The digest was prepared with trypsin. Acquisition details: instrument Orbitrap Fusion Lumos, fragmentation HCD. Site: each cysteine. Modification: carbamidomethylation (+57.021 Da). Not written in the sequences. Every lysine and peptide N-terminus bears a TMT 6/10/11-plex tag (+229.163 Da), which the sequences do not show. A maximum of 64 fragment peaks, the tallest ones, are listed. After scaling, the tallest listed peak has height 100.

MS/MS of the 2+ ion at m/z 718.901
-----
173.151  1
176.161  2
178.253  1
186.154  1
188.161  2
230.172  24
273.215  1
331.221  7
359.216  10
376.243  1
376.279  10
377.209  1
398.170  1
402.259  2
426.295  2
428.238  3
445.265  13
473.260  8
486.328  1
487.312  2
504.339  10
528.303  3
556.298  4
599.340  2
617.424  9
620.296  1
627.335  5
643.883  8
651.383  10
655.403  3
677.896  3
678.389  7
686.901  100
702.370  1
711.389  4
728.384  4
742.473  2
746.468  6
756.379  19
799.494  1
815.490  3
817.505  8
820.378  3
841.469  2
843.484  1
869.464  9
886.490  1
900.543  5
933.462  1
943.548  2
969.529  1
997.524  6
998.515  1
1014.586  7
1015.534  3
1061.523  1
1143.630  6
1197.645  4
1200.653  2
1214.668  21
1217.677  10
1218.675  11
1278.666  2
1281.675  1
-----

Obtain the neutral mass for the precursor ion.
1435.787 Da, calculated as (m/z − 1.00728) × 2.

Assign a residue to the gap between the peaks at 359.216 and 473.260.
The separation is 114.044, consistent with asparagine (N) at residue mass 114.043.

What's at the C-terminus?
Lysine, i.e. K.

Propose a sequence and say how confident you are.
ENM[Oxidation]AEIQK
P(correct): 0.99

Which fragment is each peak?
tag ion	230.172
a1	331.221
b1	359.216
y1	376.279
a2	445.265
b2	473.260
y2-18	486.328
y2-17	487.312
y2	504.339
b3-64	556.298
y3	617.424
b3	620.296
b4-64	627.335
prec-64^2+	686.901
y4	746.468
b5-64	756.379
y5-18	799.494
y5	817.505
b5	820.378
b6-64	869.464
y6-64	900.543
b6	933.462
b7-64	997.524
y7-64	1014.586
b7	1061.523

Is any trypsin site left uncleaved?
No.

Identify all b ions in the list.
b1, b2, b3, b5, b6 and b7.

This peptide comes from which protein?
Ferredoxin (Dhaf_2795, B8FXA0), residues 261 to 268.

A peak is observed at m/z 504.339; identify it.
It is y2 at m/z 504.339: the last 2 residues (QK), charge 1+.